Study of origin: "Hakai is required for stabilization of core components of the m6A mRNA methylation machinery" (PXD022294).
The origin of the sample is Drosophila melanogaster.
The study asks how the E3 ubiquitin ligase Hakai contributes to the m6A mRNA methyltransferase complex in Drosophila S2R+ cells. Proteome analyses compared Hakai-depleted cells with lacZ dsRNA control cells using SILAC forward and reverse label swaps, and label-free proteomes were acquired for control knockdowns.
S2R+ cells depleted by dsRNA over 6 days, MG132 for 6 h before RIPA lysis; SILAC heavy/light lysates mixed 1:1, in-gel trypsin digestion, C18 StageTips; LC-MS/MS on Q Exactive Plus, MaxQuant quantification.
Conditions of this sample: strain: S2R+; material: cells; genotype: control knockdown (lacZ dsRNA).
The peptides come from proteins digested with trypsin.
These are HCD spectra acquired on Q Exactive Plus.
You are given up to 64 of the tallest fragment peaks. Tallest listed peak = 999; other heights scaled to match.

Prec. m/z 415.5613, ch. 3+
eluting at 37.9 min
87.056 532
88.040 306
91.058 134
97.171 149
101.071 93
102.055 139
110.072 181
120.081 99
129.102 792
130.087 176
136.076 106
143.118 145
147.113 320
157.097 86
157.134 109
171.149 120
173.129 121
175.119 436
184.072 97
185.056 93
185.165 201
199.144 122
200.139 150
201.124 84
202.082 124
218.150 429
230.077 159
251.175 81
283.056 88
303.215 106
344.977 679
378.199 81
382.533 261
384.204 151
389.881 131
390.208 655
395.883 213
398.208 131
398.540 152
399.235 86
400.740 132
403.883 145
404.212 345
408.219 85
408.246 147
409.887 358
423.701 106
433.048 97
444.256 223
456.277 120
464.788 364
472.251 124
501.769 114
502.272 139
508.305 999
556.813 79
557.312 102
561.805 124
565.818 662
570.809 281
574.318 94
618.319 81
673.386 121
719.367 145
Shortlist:
1. NDSLRNELRK [0.99]
Mods: none
Elemental formula: C50H89N19O18
Precursor error: -1.0 ppm
Share of listed intensity explained: 43%
Cleavages seen: 6 of 9
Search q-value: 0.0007
Source protein: Serine/threonine-protein kinase Genghis Khan (gek, Q9W1B0)
Peaks accounted for:
| m/z | ion |
|---|---|
| 508.31 | y8++ |
| 129.10 | y1-H2O |
| 565.82 | y9++ |
| 87.06 | a1 |
| 464.79 | y7++ |
| 409.89 | precursor-NH3+++ |
| 147.11 | y1 |
| 88.04 | imm. D |
| 130.09 | y1-NH3 |
| 230.08 | b2 |
| 200.14 | y3-NH3++ |
| 408.25 | y6++ |
| 102.06 | imm. E |
| 202.08 | a2 |
| 472.25 | int. DSLR |
| 456.28 | y7-NH3++ |
| 303.22 | y2 |
| 557.31 | y9-H2O++ isotope |
| 399.24 | int. ELR |
| 556.81 | y9-H2O++ |